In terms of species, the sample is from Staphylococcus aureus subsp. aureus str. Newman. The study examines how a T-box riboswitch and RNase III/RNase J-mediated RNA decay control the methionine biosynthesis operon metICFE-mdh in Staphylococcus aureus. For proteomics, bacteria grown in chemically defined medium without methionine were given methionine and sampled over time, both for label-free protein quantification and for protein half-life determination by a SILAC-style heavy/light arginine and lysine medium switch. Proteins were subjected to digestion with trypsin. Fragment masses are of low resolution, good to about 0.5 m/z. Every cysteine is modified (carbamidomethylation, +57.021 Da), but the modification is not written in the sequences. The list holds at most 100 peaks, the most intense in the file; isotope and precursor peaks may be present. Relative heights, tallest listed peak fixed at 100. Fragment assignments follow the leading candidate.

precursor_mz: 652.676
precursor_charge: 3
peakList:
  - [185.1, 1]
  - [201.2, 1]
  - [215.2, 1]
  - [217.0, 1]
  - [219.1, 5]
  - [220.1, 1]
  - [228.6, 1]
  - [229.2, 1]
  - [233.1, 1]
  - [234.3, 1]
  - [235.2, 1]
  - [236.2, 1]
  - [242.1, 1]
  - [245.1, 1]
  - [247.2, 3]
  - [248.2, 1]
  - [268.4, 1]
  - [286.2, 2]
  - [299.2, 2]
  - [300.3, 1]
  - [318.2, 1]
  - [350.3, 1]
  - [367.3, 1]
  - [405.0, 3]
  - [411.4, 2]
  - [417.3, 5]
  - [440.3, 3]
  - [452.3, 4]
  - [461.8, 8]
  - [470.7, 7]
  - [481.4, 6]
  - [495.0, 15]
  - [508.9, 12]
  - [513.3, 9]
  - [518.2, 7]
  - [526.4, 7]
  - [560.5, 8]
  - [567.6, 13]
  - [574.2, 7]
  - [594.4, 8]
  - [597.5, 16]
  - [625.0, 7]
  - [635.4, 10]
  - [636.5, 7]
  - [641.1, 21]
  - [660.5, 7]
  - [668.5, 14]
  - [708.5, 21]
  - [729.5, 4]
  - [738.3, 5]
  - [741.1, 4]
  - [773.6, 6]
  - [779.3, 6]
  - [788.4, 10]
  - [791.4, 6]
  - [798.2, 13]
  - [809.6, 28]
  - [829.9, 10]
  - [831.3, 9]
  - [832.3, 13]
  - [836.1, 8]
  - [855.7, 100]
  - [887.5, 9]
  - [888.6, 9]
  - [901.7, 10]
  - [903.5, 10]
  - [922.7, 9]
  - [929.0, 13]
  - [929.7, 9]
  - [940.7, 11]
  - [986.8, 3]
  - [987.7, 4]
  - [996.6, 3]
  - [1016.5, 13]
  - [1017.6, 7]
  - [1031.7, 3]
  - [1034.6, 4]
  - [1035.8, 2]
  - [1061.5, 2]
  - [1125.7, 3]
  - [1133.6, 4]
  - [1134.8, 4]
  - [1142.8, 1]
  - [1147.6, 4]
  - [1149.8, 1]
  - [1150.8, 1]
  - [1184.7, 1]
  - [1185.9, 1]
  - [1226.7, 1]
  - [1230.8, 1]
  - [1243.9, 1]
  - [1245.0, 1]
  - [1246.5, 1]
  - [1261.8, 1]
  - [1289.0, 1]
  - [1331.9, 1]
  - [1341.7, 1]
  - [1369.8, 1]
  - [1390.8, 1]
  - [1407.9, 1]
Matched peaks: b7 2+ 452.3; y4 481.4; b8 2+ 508.9; y5 594.4; b10 2+ 625.0; y6 708.5; b12-H2O 2+ 729.5; b6 788.4; y7 809.6; b14-H2O 2+ 836.1; b15 2+ 901.7; b7 903.5; y8 940.7; b8 1016.5; b8 M+1 1017.6; b9 1147.6
Ranking:
1) FQHFIDDIMTNLNVIK[+8.0142] (prob. 0.99)
Mods: a heavy SILAC label on K16
Formula: C83[13C]6H138N20[15N]2O25S
Calculated monoisotopic mass: 1955.0066 Da
Intensity explained: 26%
Backbone bonds with an ion: 8 of 15
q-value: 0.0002
From protein: Serine aminopeptidase S33 domain-containing protein (NWMN_0422, A0A0H3K6C1)
Residues: 165-180
Protein's organism: Staphylococcus aureus